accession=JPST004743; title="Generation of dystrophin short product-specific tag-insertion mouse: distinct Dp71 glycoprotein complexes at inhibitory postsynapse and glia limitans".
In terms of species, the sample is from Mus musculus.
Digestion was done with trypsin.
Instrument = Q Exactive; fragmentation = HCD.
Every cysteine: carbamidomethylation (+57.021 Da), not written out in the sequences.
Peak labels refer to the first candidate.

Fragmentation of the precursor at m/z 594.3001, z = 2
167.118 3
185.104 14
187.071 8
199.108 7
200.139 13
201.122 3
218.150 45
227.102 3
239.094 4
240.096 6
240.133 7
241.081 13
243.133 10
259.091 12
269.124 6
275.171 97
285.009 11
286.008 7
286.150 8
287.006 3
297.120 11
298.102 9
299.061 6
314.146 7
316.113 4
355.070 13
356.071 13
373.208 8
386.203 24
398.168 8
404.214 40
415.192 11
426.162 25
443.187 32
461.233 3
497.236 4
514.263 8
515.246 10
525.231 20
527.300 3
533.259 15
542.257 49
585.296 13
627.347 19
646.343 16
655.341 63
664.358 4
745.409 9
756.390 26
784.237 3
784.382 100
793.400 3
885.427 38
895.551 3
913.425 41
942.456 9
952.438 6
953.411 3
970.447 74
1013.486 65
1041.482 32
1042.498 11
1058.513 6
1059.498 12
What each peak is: 218.150 = y2 +AK | 275.171 = y3 +G | 404.214 = y4 +E | 533.259 = y5 +E | 646.343 = y6 +L | 745.409 = y7 +V | 373.208 = y7++ | 185.104 = b1 +(fo)-R | 314.146 = b2 +E | 443.187 = b3 +E | 542.257 = b4 +V | 655.341 = b5 +L | 784.382 = b6 +E | 913.425 = b7 +E | 970.447 = b8 +G | 1041.482 = b9 +A | 200.139 = y2-H2O | 201.122 = y2-NH3 | 386.203 = y4-H2O | 515.246 = y5-H2O | 297.120 = b2-NH3 | 426.162 = b3-NH3 | 525.231 = b4-NH3 | 952.438 = b8-H2O | 286.150 = a2 | 415.192 = a3 | 514.263 = a4 | 627.347 = a5 | 756.390 = a6 | 885.427 = a7 | 942.456 = a8 | 1013.486 = a9 | 585.296 = parent-H2O++ | 187.071 = int. EG | 241.081 = int. EE-H2O | 243.133 = int. LE | 259.091 = int. EE | 298.102 = int. EEG-H2O | 316.113 = int. EEG
First choice: (fo)-REEVLEEGAK (fairly confident, 90%)
PTMs: formylation on the N-terminus
Calculated monoisotopic mass: 1186.5830 Da
Precursor error: +2.2 ppm
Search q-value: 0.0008
Neutral mass: 1186.586 Da
Residues the ladder does not order: none